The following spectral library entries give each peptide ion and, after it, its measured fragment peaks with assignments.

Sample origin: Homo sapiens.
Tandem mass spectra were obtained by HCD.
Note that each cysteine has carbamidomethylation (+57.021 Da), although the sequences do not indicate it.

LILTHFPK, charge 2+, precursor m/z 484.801
[
  110.072 = 108 immonium H
  120.082 = 88 immonium F
  129.103 = 73 y1-18
  130.087 = 24 y1-17
  147.113 = 111 y1
  159.092 = 16
  172.072 = 27
  175.120 = 16
  178.135 = 13
  185.164 = 18
  196.145 = 19
  197.128 = 25 internal LT-18
  199.181 = 1000 a2
  215.140 = 12 internal LT
  226.118 = 12
  226.154 = 23 y2-18
  227.176 = 311 b2
  239.114 = 52 internal TH
  242.149 = 12
  244.166 = 205 y2
  256.144 = 20
  257.140 = 70 internal HF-28
  260.257 = 12
  264.649 = 24 y4^2+
  272.202 = 12
  272.965 = 16
  284.138 = 32
  284.186 = 13
  285.135 = 154 internal HF
  288.204 = 11
  295.173 = 12
  308.171 = 27
  316.181 = 17
  334.187 = 76 internal LTH-18
  352.199 = 303 internal LTH
  370.182 = 14
  371.717 = 85 y6^2+
  386.182 = 227 internal THF
  391.234 = 214 y3
  414.177 = 50
  419.257 = 17 y7-18^2+
  428.258 = 74 y7^2+
  471.273 = 177
  476.764 = 26
  481.258 = 23
  494.719 = 15
  499.266 = 399 internal LTHF
  528.296 = 117 y4
  584.354 = 24
  612.353 = 68
  629.343 = 257 y5
  658.363 = 24
  698.390 = 27
  710.169 = 27
  724.417 = 72 y6-18
  725.430 = 64 b6
  742.424 = 725 y6
  855.518 = 97 y7
  856.511 = 32
]
How sure: 0.99

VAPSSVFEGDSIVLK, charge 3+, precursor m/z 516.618
[
  120.082 = 1000 immonium F
  129.104 = 66 y1-18
  130.088 = 70 y1-17
  143.119 = 225 a2
  147.114 = 153 y1
  157.099 = 61 internal PS-28
  167.083 = 44 internal PS-18
  171.115 = 185 b2
  185.094 = 107 internal PS
  236.105 = 104
  249.126 = 151 internal FE-28
  254.116 = 256 internal PSS-18
  256.131 = 47 internal APS
  260.091 = 46 internal GDS
  260.199 = 212 y2
  268.168 = 43 b3
  272.127 = 121 internal PSS
  277.121 = 169 internal FE
  300.196 = 45 internal SIV
  325.190 = 55
  327.169 = 41
  339.206 = 66
  343.200 = 92
  353.185 = 240
  355.164 = 64
  359.268 = 242 y3
  371.126 = 41
  371.196 = 209 internal PSSV
  373.175 = 63 internal GDSI
  396.228 = 37
  406.212 = 46
  414.237 = 35 a5
  415.227 = 32
  424.222 = 130 b5-18
  438.200 = 38
  442.231 = 109 b5
  444.247 = 42
  454.233 = 44
  456.214 = 34
  466.196 = 54
  470.266 = 35
  472.244 = 70
  472.352 = 69 y4
  484.210 = 53
  490.270 = 52
  495.299 = 56
  500.250 = 45
  513.311 = 60 a6
  518.266 = 83 internal PSSVF
  523.293 = 219 b6-18
  541.304 = 150 b6
  559.386 = 209 y5
  583.276 = 51
  601.288 = 48
  647.312 = 39 internal PSSVFE
  674.414 = 129 y6
  688.373 = 58 b7
  689.376 = 64 y13^2+
  731.436 = 791 y7
  755.470 = 41
  842.469 = 141 y8-18
  860.480 = 365 y8
  1007.554 = 168 y9
  1193.655 = 40 y11
]
How sure: 0.99

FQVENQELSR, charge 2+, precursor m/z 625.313
[
  120.081 = 655 immonium F
  165.103 = 369
  175.120 = 57 y1
  183.113 = 25
  200.140 = 20
  211.109 = 10 internal VE-18
  215.139 = 20 internal EL-28
  226.083 = 11
  229.119 = 12 internal VE
  242.082 = 72
  243.134 = 12 internal EL
  248.140 = 32 a2
  259.109 = 174 b2-17
  262.152 = 91 y2
  276.135 = 649 b2
  284.009 = 33
  372.152 = 28 internal ENQ
  373.693 = 10 y6^2+
  375.202 = 48 b3
  375.245 = 61
  504.284 = 78 y4
  505.278 = 11
  507.970 = 12
  542.775 = 142 y9-18^2+
  598.790 = 10
  599.280 = 11
  607.796 = 108
  615.312 = 24 y5-17
  616.806 = 33 parent-17^2+
  632.339 = 82 y5
  711.305 = 19
  712.318 = 20
  729.352 = 29 y6-17
  730.343 = 30
  746.381 = 268 y6
  794.337 = 29
  857.416 = 49 y7-18
  858.409 = 38
  875.425 = 538 y7
  944.473 = 11
  957.476 = 39
  958.468 = 10
  974.493 = 1000 y8
  1008.468 = 41
  1085.526 = 104 y9-17
  1102.555 = 12 y9
]
How sure: 0.99

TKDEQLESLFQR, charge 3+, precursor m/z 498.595
[
  120.082 = 220 immonium F
  129.104 = 260
  130.088 = 28
  131.083 = 34
  136.077 = 83
  145.099 = 236
  147.115 = 37
  173.094 = 80 b3^2+
  173.131 = 114 internal SL-28
  174.068 = 218
  175.121 = 173 y1
  199.074 = 29 internal ES-18
  201.126 = 67 internal SL
  212.142 = 28 b2-18
  215.141 = 34 internal LE-28
  217.084 = 35 internal ES
  222.127 = 38
  225.630 = 32 y3^2+
  230.152 = 40 b2
  243.136 = 30 internal LE
  245.080 = 68 internal DE
  262.142 = 144
  273.137 = 150
  276.138 = 28 internal FQ
  286.154 = 104 y2-17
  301.134 = 72
  301.647 = 67 b5^2+
  303.180 = 158 y2
  326.672 = 33
  335.677 = 91
  344.190 = 29
  345.181 = 30 b3
  373.139 = 101 internal DEQ
  377.170 = 39
  378.228 = 31
  412.687 = 68
  416.197 = 31
  433.225 = 75 y3-17
  450.251 = 812 y3
  456.214 = 39 b4-18
  474.227 = 26 b4
  486.227 = 27 internal DEQL
  491.253 = 71
  524.241 = 224
  563.333 = 223 y4
  584.271 = 38 b5-18
  585.259 = 113 b5-17
  586.272 = 29
  602.286 = 323 b5
  623.311 = 211
  633.343 = 33 y5-17
  650.369 = 1000 y5
  687.380 = 29 a6
  697.364 = 28 b6-18
  698.340 = 30 b6-17
  715.370 = 160 b6
  728.469 = 37
  761.400 = 237 y6-18
  779.414 = 426 y6
  823.373 = 27
  824.361 = 224
  844.413 = 28 b7
  892.503 = 85 y7
  913.432 = 66 b8-18
]
How sure: 0.95

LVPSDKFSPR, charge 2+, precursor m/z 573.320
[
  101.071 = 42
  102.055 = 35
  104.053 = 30
  110.072 = 51
  115.087 = 30
  120.081 = 87 immonium F
  129.102 = 220
  130.086 = 46
  134.993 = 29
  136.076 = 110
  143.082 = 22
  146.063 = 22
  147.113 = 91
  157.097 = 34 internal PS-28
  173.092 = 22
  175.119 = 76 y1
  185.092 = 38 internal PS
  185.165 = 290 a2
  201.124 = 24
  213.160 = 78 b2
  215.139 = 23
  226.118 = 30
  244.129 = 25 internal DK
  257.161 = 30
  258.144 = 37
  272.172 = 66 y2
  275.172 = 29
  286.991 = 30
  300.120 = 47 internal PSD
  359.204 = 43 y3
  375.198 = 24 y6^2+
  400.268 = 24
  418.717 = 78 y7^2+
  423.708 = 25
  428.215 = 35 internal PSDK
  458.237 = 60 y8-18^2+
  467.244 = 1000 y8^2+
  471.305 = 93
  474.270 = 31
  495.896 = 43
  496.230 = 46
  506.273 = 116 y4
  514.902 = 35
  515.234 = 35
  516.777 = 36 y9^2+
  564.301 = 25
  564.784 = 29
  589.291 = 22
  618.367 = 95
  630.319 = 52
  634.368 = 123 y5
  674.384 = 23
  688.362 = 31
  705.240 = 27
  730.411 = 32
  736.307 = 27
  749.396 = 105 y6
  761.365 = 28
  781.439 = 37
  803.430 = 23
  836.428 = 149 y7
  846.410 = 25
  849.396 = 23
  933.480 = 544 y8
]
How sure: 0.99